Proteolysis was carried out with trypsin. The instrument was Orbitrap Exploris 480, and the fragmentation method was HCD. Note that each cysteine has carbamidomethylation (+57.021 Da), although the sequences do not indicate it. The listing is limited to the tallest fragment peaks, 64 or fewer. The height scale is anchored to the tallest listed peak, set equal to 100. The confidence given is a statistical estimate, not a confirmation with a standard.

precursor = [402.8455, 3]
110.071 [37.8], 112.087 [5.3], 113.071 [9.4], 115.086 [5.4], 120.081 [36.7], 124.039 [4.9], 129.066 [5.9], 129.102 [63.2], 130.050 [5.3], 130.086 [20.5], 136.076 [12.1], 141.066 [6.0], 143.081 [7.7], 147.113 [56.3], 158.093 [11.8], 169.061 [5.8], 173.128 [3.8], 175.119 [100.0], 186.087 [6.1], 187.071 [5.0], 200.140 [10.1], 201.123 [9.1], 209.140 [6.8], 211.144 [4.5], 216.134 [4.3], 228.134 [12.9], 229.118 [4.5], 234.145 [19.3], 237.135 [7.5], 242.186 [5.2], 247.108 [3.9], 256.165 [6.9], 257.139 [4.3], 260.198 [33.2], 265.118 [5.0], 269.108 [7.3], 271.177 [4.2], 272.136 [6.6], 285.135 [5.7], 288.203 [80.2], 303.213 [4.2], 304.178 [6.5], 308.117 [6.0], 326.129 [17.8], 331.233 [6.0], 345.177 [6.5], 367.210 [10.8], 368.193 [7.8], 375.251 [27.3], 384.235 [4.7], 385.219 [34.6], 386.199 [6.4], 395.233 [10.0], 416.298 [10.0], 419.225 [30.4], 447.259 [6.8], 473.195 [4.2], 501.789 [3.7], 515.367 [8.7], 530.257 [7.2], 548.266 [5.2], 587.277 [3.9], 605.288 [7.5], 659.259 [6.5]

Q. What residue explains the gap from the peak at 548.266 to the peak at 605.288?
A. Delta = 57.022; match: glycine (G) (residue mass 57.021).

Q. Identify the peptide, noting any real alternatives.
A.
1. GMHFEGEGQSK, 99%

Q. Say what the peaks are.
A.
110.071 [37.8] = immonium H, 112.087 [5.3] = ?, 113.071 [9.4] = ?, 115.086 [5.4] = ?, 120.081 [36.7] = immonium F, 124.039 [4.9] = ?, 129.066 [5.9] = ?, 129.102 [63.2] = y1-18, 130.050 [5.3] = ?, 130.086 [20.5] = y1-17, 136.076 [12.1] = ?, 141.066 [6.0] = ?, 143.081 [7.7] = ?, 147.113 [56.3] = y1, 158.093 [11.8] = ?, 169.061 [5.8] = ?, 173.128 [3.8] = ?, 175.119 [100.0] = ?, 186.087 [6.1] = ?, 187.071 [5.0] = ?, 200.140 [10.1] = ?, 201.123 [9.1] = ?, 209.140 [6.8] = ?, 211.144 [4.5] = ?, 216.134 [4.3] = y2-18, 228.134 [12.9] = ?, 229.118 [4.5] = ?, 234.145 [19.3] = y2, 237.135 [7.5] = ?, 242.186 [5.2] = ?, 247.108 [3.9] = ?, 256.165 [6.9] = ?, 257.139 [4.3] = ?, 260.198 [33.2] = ?, 265.118 [5.0] = ?, 269.108 [7.3] = ?, 271.177 [4.2] = ?, 272.136 [6.6] = ?, 285.135 [5.7] = ?, 288.203 [80.2] = ?, 303.213 [4.2] = ?, 304.178 [6.5] = ?, 308.117 [6.0] = b3-18, 326.129 [17.8] = b3, 331.233 [6.0] = ?, 345.177 [6.5] = y3-17, 367.210 [10.8] = ?, 368.193 [7.8] = ?, 375.251 [27.3] = ?, 384.235 [4.7] = ?, 385.219 [34.6] = ?, 386.199 [6.4] = ?, 395.233 [10.0] = ?, 416.298 [10.0] = ?, 419.225 [30.4] = y4, 447.259 [6.8] = ?, 473.195 [4.2] = b4, 501.789 [3.7] = ?, 515.367 [8.7] = ?, 530.257 [7.2] = y5-18, 548.266 [5.2] = y5, 587.277 [3.9] = y6-18, 605.288 [7.5] = y6, 659.259 [6.5] = b6